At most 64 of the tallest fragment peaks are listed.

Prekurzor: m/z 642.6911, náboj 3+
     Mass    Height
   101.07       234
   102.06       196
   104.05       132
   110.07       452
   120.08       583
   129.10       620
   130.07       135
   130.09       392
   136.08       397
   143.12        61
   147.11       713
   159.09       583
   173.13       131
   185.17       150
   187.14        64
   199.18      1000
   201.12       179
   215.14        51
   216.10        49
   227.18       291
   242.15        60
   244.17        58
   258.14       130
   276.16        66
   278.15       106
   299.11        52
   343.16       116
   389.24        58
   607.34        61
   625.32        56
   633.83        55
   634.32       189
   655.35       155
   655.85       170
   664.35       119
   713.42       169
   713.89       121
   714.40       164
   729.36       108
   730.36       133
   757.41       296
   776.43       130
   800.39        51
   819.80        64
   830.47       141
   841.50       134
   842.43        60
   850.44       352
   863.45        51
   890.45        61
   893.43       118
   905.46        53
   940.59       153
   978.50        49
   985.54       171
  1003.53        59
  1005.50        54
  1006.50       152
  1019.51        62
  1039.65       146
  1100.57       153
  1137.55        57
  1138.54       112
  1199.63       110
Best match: LLWSVQVDHQLFALEK
Confidence in the match: 0.99
Also possible: none in contention
PTMs: none
Elemental formula: C91H140N22O24
Monoisotopic mass: 1925.0411 Da
Error: +5.4 ppm
Bonds covered: 11 of 15
Neutral mass: 1925.051 Da
Matched peaks: 147.11 -> y1; 276.16 -> y2; 389.24 -> y3; 607.34 -> y5; 985.54 -> y8; 1100.57 -> y9; 1199.63 -> y10; 664.35 -> y11 2+; 713.89 -> y12 2+; 757.41 -> y13 2+; 850.44 -> y14 2+; 227.18 -> b2; 129.10 -> y1-H2O; 130.09 -> y1-NH3; 258.14 -> y2-H2O; 130.07 -> y2-NH3 2+; 830.47 -> y7-H2O; 655.35 -> y11-H2O 2+; 655.85 -> y11-NH3 2+; 199.18 -> a2; 242.15 -> internal-QL; 343.16 -> internal-QVD; 101.07 -> imm. Q; 102.06 -> imm. E; 110.07 -> imm. H; 120.08 -> imm. F; 159.09 -> imm. W; 714.40 -> y12 2+ isotope

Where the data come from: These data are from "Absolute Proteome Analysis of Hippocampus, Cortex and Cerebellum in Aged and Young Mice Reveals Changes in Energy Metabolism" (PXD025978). The analysed material came from Mus musculus. Recorded for this sample: strain: C57BL/10J; extract: SDS lysate, MED FASP LysC and trypsin digest. Protease: trypsin. Instrument: Q Exactive HF; fragmentation: HCD.